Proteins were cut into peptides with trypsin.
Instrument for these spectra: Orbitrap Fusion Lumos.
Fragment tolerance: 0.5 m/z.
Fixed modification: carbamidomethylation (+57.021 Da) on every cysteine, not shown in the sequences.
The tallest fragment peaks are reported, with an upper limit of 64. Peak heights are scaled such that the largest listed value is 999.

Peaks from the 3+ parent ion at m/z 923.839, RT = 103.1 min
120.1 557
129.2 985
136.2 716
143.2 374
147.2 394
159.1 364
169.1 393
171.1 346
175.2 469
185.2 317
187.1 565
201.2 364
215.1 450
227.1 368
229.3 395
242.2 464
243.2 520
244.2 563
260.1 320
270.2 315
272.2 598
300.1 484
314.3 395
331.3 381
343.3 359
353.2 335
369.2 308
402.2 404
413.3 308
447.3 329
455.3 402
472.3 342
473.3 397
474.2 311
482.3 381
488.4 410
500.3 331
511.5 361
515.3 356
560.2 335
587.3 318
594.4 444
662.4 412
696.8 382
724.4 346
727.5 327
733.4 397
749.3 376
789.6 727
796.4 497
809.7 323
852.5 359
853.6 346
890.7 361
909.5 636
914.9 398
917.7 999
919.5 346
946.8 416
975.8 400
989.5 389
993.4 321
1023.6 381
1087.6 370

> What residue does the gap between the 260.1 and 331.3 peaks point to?
With a residue mass of 71.0, alanine (A) matches the gap of 71.2.

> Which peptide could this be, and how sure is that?
  GEIKPGDVLIEATSGNTGIALAM[Oxidation]IAALK - 0.99

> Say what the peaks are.
909.5 = b9 | 272.2 = a3 | 187.1 = b2 | 796.4 = b8 | 300.1 = b3 | 242.2 = y2-H2O | 662.4 = y6 | 402.2 = y4 | 455.3 = b9²⁺ | 733.4 = y7 | 147.2 = y1 | 331.3 = y3 | 1087.6 = y11 | 159.1 = a2 | 515.3 = y5 | 260.1 = y2

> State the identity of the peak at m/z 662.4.
Assignment for m/z 662.4: y6, i.e. the last 6 residues (MIAALK), charge 1+.

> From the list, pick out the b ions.
b2, b3, b8 and b9.

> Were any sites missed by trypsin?
It has none.